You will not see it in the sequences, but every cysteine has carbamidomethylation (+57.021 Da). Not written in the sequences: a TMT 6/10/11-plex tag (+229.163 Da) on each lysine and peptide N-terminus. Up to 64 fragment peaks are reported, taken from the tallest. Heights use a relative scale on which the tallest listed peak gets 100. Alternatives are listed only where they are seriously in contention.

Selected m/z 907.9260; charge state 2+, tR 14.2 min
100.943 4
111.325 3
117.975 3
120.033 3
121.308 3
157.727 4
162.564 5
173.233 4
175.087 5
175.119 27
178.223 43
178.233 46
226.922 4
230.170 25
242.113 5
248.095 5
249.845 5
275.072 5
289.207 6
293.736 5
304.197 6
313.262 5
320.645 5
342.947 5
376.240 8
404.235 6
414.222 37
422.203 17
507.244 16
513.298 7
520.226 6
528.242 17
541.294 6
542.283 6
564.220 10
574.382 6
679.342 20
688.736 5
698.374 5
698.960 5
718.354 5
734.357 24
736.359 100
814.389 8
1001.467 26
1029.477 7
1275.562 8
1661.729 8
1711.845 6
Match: SSHSADSQGPSPSADR
Assignment confidence: 90%
PTMs: only the fixed ones | Formula: C69[13C]4H116N23[15N]O30 | Calculated monoisotopic mass: 1813.8394 Da | Share of listed intensity explained: 24% | Bond coverage: 5 of 15 | Protein: HPS4, biogenesis of lysosomal organelles complex 3 subunit 2 (Hps4, A0A8J8YPH6) | Organism: Rattus norvegicus | Precursor neutral mass: 1813.837 Da | Order not shown by the fragments: S1-S2, S4-D6, S7-Q8, G9-D15
Matched peaks: y1 at 175.119; y10 at 1001.467; intact tag at 230.170; y5-NH3 at 528.242; a2 at 376.240; b6 at 814.389; a3 at 513.298; b8 at 1029.477; a1 at 289.207; b2 at 404.235; b3 at 541.294

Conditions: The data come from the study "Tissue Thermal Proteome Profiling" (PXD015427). The sample was sourced from Rattus norvegicus. Heated tissue or blood lysates processed with modified SP3, trypsin digestion, TMT10 labelling; shotgun LC-MS/MS on Q Exactive and Orbitrap Fusion Lumos. Protease used: trypsin. Fragmentation mode: HCD.